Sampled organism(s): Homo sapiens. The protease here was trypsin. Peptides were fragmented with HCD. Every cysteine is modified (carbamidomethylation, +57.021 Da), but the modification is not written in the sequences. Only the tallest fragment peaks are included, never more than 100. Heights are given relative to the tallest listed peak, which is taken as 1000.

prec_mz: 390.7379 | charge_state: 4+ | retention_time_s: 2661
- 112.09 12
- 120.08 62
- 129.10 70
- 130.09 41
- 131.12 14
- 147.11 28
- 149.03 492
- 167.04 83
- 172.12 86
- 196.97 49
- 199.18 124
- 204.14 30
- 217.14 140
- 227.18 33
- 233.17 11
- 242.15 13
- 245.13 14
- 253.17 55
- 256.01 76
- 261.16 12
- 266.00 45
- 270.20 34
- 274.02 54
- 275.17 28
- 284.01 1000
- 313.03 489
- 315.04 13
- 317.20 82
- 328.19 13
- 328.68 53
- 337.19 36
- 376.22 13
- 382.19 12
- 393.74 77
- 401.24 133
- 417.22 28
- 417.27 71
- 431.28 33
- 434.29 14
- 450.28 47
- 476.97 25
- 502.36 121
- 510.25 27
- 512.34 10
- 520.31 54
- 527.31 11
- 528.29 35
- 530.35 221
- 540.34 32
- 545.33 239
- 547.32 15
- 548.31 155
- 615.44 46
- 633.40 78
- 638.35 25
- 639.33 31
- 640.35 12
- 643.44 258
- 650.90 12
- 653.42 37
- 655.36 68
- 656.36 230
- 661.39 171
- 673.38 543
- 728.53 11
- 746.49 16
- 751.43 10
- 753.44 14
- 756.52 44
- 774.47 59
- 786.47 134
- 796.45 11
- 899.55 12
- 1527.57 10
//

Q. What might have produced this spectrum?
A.
- MIRFILIQNRAGK, 99%

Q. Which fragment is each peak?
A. 147.11 is y1 | 204.14 is y2 | 275.17 is y3 | 431.28 is y4 | 545.33 is y5 | 673.38 is y6 | 337.19 is y6^2 | 786.47 is y7 | 393.74 is y7^2 | 899.55 is y8 | 450.28 is y8^2 | 476.97 is y12^3 | 245.13 is b2 | 401.24 is b3 | 548.31 is b4 | 661.39 is b5 | 774.47 is b6 | 129.10 is y1-H2O | 130.09 is y1-NH3 | 528.29 is y5-NH3 | 656.36 is y6-NH3 | 328.68 is y6-NH3^2 | 217.14 is a2 | 520.31 is a4 | 633.40 is a5 | 746.49 is a6 | 530.35 is IRFI internal | 112.09 is Imm-R-NH3 | 120.08 is Imm-F

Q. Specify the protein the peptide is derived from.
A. AP-2 complex subunit sigma (AP2S1, P53680), residues 1 to 13.

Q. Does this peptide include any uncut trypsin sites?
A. After R3 and R10; 2 in total.

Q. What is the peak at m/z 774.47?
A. mz=774.47; ion=b6; description=the first 6 residues (MIRFIL), charge 1+